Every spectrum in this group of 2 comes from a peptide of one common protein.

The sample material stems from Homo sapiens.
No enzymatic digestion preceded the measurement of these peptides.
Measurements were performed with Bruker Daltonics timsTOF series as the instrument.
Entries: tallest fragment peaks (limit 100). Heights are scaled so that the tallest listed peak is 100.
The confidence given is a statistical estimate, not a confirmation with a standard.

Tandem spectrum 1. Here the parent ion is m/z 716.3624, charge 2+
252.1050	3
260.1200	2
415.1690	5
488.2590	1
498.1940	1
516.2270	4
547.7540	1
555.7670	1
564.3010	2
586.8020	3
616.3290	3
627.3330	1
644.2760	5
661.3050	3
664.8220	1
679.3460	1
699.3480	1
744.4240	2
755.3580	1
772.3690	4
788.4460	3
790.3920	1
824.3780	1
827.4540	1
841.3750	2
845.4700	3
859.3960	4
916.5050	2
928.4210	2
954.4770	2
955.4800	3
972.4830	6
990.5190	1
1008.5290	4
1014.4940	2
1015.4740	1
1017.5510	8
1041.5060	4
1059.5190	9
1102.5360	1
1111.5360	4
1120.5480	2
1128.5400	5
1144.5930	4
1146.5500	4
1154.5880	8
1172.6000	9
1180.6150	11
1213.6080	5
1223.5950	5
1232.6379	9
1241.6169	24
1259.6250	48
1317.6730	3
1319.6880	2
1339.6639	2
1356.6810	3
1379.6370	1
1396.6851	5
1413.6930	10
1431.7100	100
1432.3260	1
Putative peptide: NHYTQKSLSLSPG
Conf.: secure, 99%
Annotation: 1431.71 (prec), 1259.63 (b11), 1241.62 (b11-H2O), 1180.62 (y11), 1059.52 (b9), 1172.60 (b10), 1154.59 (b10-H2O), 1017.55 (y10), 972.48 (b8), 415.17 (b3), 644.28 (b5), 1144.59 (a10), 859.40 (b7), 772.37 (b6), 1041.51 (b9-H2O), 586.80 (b10++), 1317.67 (y12), 788.45 (y8), 252.11 (b2), 1356.68 (b12), 916.51 (y9), 1339.66 (b12-NH3), 954.48 (b8-H2O), 260.12 (y3)

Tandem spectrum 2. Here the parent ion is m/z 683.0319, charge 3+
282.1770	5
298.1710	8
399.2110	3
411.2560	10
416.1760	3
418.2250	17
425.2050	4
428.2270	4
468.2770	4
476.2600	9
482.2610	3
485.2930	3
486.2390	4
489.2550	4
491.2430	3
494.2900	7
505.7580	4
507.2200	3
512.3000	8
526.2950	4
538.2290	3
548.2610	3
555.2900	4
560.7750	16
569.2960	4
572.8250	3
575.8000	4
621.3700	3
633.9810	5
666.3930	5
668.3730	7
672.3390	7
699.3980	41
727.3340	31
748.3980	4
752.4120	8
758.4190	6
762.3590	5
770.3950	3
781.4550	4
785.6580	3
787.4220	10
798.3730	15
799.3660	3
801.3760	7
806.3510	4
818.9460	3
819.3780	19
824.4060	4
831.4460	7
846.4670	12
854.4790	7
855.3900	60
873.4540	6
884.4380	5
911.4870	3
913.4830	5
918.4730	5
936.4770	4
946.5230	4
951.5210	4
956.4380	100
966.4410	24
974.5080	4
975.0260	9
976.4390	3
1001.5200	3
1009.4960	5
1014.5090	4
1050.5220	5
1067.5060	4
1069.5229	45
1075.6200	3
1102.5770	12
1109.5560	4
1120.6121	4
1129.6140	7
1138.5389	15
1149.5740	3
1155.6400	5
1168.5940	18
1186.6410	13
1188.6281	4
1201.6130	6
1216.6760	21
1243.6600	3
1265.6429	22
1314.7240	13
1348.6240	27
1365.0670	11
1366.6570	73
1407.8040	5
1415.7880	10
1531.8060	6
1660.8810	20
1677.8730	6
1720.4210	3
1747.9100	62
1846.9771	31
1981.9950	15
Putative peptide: VTVSSASTKGPSVFPLAPSSK
Conf.: secure, 99%
Annotation: 1747.91 (y18), 699.40 (y7), 1846.98 (y19), 1660.88 (y17), 1168.59 (y12-H2O), 418.23 (y4), 1314.72 (y13), 1186.64 (y12), 1102.58 (b12), 846.47 (y8), 787.42 (y16++), 1415.79 (y14), 1129.61 (y11), 1201.61 (b13), 282.18 (b3-H2O), 918.47 (b10), 489.26 (y5), 974.51 (y20++)

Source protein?
Immunoglobulin gamma-1 heavy chain (P0DOX5).

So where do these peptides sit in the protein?
VTVSSASTKGPSVFPLAPSSK (115-135), NHYTQKSLSLSPG (436-448).

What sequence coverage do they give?
Covered: 34 of 449 residues = 8%.